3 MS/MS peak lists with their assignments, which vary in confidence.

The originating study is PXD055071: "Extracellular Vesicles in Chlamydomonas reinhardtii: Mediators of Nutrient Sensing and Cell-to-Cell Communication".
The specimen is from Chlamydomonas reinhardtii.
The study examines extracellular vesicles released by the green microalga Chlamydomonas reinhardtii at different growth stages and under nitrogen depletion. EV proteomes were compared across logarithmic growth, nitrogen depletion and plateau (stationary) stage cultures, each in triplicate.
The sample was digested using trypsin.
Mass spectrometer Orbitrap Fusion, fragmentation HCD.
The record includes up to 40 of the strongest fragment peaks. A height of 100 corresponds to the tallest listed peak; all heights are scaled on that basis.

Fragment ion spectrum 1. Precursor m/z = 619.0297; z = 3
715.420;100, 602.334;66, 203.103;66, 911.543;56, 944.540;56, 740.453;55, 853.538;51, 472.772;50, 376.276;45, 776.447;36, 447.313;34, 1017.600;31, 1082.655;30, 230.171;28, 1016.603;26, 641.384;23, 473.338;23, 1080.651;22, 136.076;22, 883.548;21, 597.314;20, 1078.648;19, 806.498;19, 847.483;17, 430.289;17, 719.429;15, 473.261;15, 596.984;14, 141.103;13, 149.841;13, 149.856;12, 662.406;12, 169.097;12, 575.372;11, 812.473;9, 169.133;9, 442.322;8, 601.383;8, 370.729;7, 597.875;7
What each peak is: PA-CO internal = 141.103 | PA internal = 169.097 | intact tag = 230.171 | y1 = 376.276 | y2-NH3 = 430.289 | y2 = 447.313 | y8^2+ = 472.772 | y3 = 575.372 | b4 = 602.334 | y4 = 662.406 | b5 = 715.420 | y5 = 719.429 | y6 = 776.447 | b6 = 812.473 | y7 = 847.483 | a7 = 883.548 | b7 = 911.543 | y8 = 944.540
Possible sequences:
1) (tmt)-SGIN(deam)LPVPAGGSQAK(tmt) (very likely)
Share of listed intensity explained: 55% | Observed mass: 1854.067 Da | Order not shown by the fragments: S1-N4

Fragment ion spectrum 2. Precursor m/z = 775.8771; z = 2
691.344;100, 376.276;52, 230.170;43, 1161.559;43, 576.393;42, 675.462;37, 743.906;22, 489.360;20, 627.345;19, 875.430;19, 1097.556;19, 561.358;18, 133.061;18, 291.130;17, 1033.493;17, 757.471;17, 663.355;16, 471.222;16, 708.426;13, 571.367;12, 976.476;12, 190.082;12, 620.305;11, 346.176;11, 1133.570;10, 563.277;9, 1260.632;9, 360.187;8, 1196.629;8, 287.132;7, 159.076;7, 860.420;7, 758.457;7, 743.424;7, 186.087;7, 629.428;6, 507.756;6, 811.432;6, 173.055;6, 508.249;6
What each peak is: y1 = 133.061 | y2-NH3 = 173.055 | y2 = 190.082 | intact tag = 230.170 | y3 = 291.130 | PSTGQ internal = 471.222 | b2 = 563.277 | b3 = 620.305 | b4-CH4SO = 627.345 | b4 = 691.344 | b6-CH4SO = 811.432 | y9 = 860.420 | b6 = 875.430 | b7 = 976.476 | b8 = 1033.493 | b9-CH4SO = 1097.556 | b9 = 1161.559 | b10-CH4SO = 1196.629 | b10 = 1260.632
Possible sequences:
1) (tmt)-WM(ox)GAPSTGQVTGN (toss-up)
2) (tmt)-W(ox)MGAPSTGQVTGN (long shot)
Positional isomers that this scan does not fully resolve.
Observed mass: 1549.740 Da

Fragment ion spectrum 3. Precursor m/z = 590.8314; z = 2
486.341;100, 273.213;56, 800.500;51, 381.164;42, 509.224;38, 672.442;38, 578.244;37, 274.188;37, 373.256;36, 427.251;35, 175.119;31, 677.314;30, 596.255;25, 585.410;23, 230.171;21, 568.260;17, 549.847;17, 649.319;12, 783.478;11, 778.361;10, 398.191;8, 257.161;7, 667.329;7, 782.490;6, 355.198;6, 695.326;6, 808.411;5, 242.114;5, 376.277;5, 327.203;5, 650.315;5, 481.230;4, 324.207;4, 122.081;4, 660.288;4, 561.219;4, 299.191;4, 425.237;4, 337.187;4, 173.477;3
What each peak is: y1 = 175.119 | intact tag = 230.171 | y2-NH3 = 257.161 | y2 = 274.188 | y3 = 373.256 | b1 = 381.164 | a2 = 481.230 | y4 = 486.341 | b2 = 509.224 | a3 = 568.260 | b3-H2O = 578.244 | y5 = 585.410 | b3 = 596.255 | a4 = 667.329 | y6 = 672.442 | b4-H2O = 677.314 | b4 = 695.326 | y7-H2O = 782.490 | y7-NH3 = 783.478 | y7 = 800.500 | b5 = 808.411
Possible sequences:
1) (tmt)-C(triox)QSVLVVR (very likely)
Share of listed intensity explained: 75% | Observed mass: 1179.648 Da | Order not shown by the fragments: none